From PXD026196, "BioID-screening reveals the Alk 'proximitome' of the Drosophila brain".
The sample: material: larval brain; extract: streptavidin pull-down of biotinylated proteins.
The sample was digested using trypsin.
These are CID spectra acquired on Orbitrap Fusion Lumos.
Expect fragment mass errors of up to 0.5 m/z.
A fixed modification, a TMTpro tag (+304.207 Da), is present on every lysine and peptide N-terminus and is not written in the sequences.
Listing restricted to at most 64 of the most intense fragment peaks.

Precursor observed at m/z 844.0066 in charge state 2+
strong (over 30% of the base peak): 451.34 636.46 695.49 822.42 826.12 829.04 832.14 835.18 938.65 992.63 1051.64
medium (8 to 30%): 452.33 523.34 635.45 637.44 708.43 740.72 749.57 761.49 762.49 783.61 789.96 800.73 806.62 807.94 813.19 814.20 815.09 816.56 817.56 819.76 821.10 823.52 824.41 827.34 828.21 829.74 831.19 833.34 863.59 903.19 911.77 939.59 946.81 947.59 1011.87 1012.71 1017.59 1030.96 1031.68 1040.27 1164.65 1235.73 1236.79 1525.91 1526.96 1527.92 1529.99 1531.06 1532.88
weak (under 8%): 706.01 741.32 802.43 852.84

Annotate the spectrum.
835.18: precursor-H2O++ | 695.49: y3 | 992.63: b6 | 451.34: y1 | 636.46: b3 | 938.65: y5 | 1051.64: y6 | 749.57: b4 | 939.59: y5 isotope | 1235.73: y8 | 523.34: b2 | 452.33: b1 | 863.59: b5 | 1164.65: y7

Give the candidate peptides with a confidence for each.
FAIINEPFK (confidence 99%)